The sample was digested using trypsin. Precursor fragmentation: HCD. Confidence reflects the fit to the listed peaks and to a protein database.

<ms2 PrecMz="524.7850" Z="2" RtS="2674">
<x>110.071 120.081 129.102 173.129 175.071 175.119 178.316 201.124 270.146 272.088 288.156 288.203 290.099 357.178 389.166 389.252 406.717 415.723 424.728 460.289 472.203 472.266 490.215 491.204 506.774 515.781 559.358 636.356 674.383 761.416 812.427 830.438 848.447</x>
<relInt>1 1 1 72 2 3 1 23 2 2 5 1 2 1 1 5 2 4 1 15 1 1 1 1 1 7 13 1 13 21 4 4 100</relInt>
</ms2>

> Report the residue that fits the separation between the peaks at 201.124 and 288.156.
The two peaks differ by 87.032; this matches serine (S), residue mass 87.032.

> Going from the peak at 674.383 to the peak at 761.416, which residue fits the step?
The residue matching the gap of 87.033 is serine (S), residue mass 87.032.

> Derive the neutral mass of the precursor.
That works out to 1047.555 Da: (m/z − 1.00728) × 2.

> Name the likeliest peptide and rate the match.
1. SLSSDVATLR 99%

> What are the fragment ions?
175.119 -> y1 +R; 288.203 -> y2 +L; 389.252 -> y3 +T; 460.289 -> y4 +A; 559.358 -> y5 +V; 674.383 -> y6 +D; 761.416 -> y7 +S; 848.447 -> y8 +S; 424.728 -> y8++; 201.124 -> b2 +SL; 288.156 -> b3 +S; 490.215 -> b5 +SD; 830.438 -> y8-H2O; 415.723 -> y8-H2O++; 472.266 -> y9-H2O++; 270.146 -> b3-H2O; 357.178 -> b4-H2O; 472.203 -> b5-H2O; 173.129 -> a2; 515.781 -> prec-H2O++; 175.071 -> int SS; 272.088 -> int SSD-H2O; 290.099 -> int SSD; 389.166 -> int SSDV

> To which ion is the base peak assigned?
For m/z 848.447, the assignment is y8: the last 8 residues (SSDVATLR), charge 1+.